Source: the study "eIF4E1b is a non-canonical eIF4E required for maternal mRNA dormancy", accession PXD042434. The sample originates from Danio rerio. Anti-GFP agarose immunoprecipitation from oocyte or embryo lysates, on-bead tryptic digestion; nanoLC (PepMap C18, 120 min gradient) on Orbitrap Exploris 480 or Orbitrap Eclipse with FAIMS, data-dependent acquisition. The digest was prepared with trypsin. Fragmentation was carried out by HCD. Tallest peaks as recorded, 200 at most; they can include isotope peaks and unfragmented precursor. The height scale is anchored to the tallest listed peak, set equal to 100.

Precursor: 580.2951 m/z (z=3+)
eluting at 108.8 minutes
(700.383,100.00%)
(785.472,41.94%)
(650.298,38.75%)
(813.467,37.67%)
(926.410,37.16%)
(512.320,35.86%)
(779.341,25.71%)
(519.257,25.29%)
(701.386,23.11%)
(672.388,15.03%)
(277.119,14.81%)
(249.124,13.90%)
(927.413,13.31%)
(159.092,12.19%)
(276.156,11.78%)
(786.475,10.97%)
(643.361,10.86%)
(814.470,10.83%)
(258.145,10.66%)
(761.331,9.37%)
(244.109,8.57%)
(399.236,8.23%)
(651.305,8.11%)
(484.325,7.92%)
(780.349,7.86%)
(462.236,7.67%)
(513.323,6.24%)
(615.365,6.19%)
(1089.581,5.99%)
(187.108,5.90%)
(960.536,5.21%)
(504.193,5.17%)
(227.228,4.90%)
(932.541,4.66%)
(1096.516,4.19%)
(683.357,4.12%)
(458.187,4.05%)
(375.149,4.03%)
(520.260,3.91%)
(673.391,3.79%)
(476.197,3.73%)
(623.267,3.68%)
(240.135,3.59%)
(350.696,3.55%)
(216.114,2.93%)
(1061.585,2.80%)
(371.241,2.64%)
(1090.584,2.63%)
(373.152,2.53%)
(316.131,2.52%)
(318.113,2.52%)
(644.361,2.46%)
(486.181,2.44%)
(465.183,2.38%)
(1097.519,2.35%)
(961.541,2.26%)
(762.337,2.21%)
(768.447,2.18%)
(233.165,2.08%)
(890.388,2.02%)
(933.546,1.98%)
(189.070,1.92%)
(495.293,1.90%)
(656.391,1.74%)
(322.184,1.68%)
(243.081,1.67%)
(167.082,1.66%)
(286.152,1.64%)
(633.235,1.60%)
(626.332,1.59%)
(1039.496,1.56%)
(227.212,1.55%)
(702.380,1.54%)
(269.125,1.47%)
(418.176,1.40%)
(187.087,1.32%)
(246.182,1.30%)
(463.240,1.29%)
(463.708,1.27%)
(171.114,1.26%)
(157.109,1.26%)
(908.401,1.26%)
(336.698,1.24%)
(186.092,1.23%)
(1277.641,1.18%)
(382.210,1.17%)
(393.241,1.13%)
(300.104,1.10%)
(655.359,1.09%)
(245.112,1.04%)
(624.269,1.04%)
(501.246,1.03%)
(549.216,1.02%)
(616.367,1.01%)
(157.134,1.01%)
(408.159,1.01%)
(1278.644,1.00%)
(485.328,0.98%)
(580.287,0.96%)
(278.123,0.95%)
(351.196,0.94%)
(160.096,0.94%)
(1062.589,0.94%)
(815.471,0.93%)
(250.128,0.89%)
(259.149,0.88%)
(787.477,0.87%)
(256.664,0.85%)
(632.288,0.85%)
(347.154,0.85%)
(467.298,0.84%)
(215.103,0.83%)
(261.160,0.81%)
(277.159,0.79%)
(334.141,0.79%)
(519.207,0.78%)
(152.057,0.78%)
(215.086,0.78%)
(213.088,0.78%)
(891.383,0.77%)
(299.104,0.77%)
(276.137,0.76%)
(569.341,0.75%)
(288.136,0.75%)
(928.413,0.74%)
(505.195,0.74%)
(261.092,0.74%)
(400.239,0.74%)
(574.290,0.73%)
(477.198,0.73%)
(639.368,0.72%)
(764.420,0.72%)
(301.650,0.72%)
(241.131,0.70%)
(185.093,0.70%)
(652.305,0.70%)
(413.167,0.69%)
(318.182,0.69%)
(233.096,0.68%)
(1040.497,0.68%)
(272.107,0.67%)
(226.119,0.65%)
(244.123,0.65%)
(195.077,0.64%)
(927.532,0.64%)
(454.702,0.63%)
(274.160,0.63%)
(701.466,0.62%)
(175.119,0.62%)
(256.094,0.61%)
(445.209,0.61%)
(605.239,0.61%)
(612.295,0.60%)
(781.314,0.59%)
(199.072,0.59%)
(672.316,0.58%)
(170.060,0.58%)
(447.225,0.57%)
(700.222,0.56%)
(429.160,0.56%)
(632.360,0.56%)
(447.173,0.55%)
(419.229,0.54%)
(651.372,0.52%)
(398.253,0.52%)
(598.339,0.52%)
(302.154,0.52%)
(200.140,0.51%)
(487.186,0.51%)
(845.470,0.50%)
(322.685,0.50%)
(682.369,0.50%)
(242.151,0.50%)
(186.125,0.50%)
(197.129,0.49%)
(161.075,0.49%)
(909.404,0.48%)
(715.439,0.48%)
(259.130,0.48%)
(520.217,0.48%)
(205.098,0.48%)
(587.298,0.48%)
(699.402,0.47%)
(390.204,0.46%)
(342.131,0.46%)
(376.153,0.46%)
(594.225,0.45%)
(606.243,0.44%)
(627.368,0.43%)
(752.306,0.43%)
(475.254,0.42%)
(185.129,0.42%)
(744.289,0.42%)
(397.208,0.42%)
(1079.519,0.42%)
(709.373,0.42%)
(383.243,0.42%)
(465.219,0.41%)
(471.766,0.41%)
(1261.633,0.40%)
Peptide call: RELLMGIFEMGWEK (secure, 99%)
Monoisotopic mass: 1737.8582 Da
Residues the ladder does not order: R1-E2, E13-K14
Fragment annotation: 276.156 -> y_2; 462.236 -> y_3; 519.257 -> y_4; 650.298 -> y_5; 779.341 -> y_6; 926.410 -> y_7; 463.708 -> y_7^2+; 1039.496 -> y_8; 1096.516 -> y_9; 286.152 -> b_2; 399.236 -> b_3; 512.320 -> b_4; 256.664 -> b_4^2+; 643.361 -> b_5; 322.184 -> b_5^2+; 700.383 -> b_6; 350.696 -> b_6^2+; 813.467 -> b_7; 960.536 -> b_8; 1089.581 -> b_9; 1277.641 -> b_11; 258.145 -> y_2-H2O; 259.130 -> y_2-NH3; 445.209 -> y_3-NH3; 501.246 -> y_4-H2O; 632.288 -> y_5-H2O; 761.331 -> y_6-H2O; 908.401 -> y_7-H2O; 454.702 -> y_7-H2O^2+; 269.125 -> b_2-NH3; 382.210 -> b_3-NH3; 495.293 -> b_4-NH3; 626.332 -> b_5-NH3; 682.369 -> b_6-H2O; 683.357 -> b_6-NH3; 471.766 -> b_8-H2O^2+; 371.241 -> a_3; 484.325 -> a_4; 615.365 -> a_5; 672.388 -> a_6; 785.472 -> a_7; 932.541 -> a_8; 1061.585 -> a_9; 574.290 -> precursor-H2O^3+; 161.075 -> internal MG-CO; 171.114 -> internal GI; 189.070 -> internal MG; 216.114 -> internal GW-CO; 233.096 -> internal EM-CO; 233.165 -> internal IF-CO; 243.081 -> internal EM-H2O; 244.109 -> internal GW; 249.124 -> internal FE-CO; 261.092 -> internal EM; 261.160 -> internal IF; 277.119 -> internal FE; 288.136 -> internal WE-CO; 300.104 -> internal EMG-H2O; 302.154 -> internal LMG; 316.131 -> internal WE; 318.113 -> internal EMG; 318.182 -> internal GIF; 373.152 -> internal GWE; 375.149 -> internal MGW; 390.204 -> internal IFE; 408.159 -> internal FEM; 447.225 -> internal GIFE; 465.183 -> internal FEMG; 504.193 -> internal EMGW; 159.092 -> W immonium; 160.096 -> W immonium M+1; 245.112 -> internal GW M+1; 250.128 -> internal FE-CO M+1; 259.149 -> y_2-H2O M+1; 277.159 -> y_2 M+1; 278.123 -> internal FE M+1; 322.685 -> b_5^2+ M+1; 351.196 -> b_6^2+ M+1; 376.153 -> internal MGW M+1; 400.239 -> b_3 M+1; 463.240 -> y_3 M+1; 485.328 -> a_4 M+1; 505.195 -> internal EMGW M+1; 513.323 -> b_4 M+1; 520.260 -> y_4 M+1; 616.367 -> a_5 M+1; 644.361 -> b_5 M+1; 651.305 -> y_5 M+1; 652.305 -> y_5 M+2; 673.391 -> a_6 M+1; 701.386 -> b_6 M+1; 762.337 -> y_6-H2O M+1; 780.349 -> y_6 M+1; 786.475 -> a_7 M+1; 787.477 -> a_7 M+2; 814.470 -> b_7 M+1; 815.471 -> b_7 M+2; 909.404 -> y_7-H2O M+1; 927.413 -> y_7 M+1; 928.413 -> y_7 M+2; 933.546 -> a_8 M+1; 961.541 -> b_8 M+1; 1040.497 -> y_8 M+1; 1062.589 -> a_9 M+1; 1090.584 -> b_9 M+1; 1097.519 -> y_9 M+1; 1278.644 -> b_11 M+1